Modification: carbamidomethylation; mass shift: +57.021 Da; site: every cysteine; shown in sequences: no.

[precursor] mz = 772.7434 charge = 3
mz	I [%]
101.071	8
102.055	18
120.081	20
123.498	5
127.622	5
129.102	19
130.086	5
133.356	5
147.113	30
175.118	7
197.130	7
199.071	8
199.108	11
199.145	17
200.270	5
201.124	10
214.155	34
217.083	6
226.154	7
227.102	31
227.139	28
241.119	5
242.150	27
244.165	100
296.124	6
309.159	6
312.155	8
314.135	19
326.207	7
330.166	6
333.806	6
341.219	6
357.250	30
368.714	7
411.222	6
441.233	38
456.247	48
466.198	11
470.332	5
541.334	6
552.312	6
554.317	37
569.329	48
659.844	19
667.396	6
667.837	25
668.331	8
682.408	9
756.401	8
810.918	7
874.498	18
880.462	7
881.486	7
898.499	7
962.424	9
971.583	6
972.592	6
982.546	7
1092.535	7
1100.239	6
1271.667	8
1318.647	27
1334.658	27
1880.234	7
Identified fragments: y1 (147.11) | y2 (244.17) | y3 (357.25) | y4 (470.33) | y7 (874.50) | y11 (1334.66) | y11^2+ (667.84) | b2 (227.14) | b3 (326.21) | b4 (441.23) | b5 (554.32) | b6 (667.40) | b9 (982.55) | y1-H2O (129.10) | y1-NH3 (130.09) | y2-H2O (226.15) | a2 (199.15) | internal VP (197.13) | internal SE-H2O (199.07) | internal PE-CO (199.11) | internal LS (201.12) | internal SE (217.08) | internal PE (227.10) | internal PES-H2O (296.12) | internal LSE-H2O (312.16) | internal PES (314.14) | internal LSE (330.17) | imm. Q (101.07) | imm. E (102.06) | imm. F (120.08)
Match: (ac)-ALVDILSEVPESM(ox)FQEILPK
Probability: 0.90
Could also be: none close
Modifications: acetylation on the N-terminus and oxidation on M13
Precursor error: +4.9 ppm
Matched intensity: 59%
Protein: Myb-binding protein 1A (Mybbp1a, Q7TPV4)
Residues: 178-197
Protein's organism: Mus musculus
Stretches of unproven order: A1-L2, S7-V9, P10-M13, F14-E16

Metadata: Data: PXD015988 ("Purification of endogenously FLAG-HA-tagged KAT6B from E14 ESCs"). Species sampled: Mus musculus. Sample conditions: strain: E14 embryonic stem cells; material: nuclear extract; genotype: endogenous N-terminal FLAG-HA-tagged Kat6b; treatment: FLAG affinity purification, bait KAT6B; extract: anti-FLAG pull-down eluate, in-gel trypsin digest. enzyme=trypsin. These are HCD spectra acquired on Orbitrap Fusion Lumos.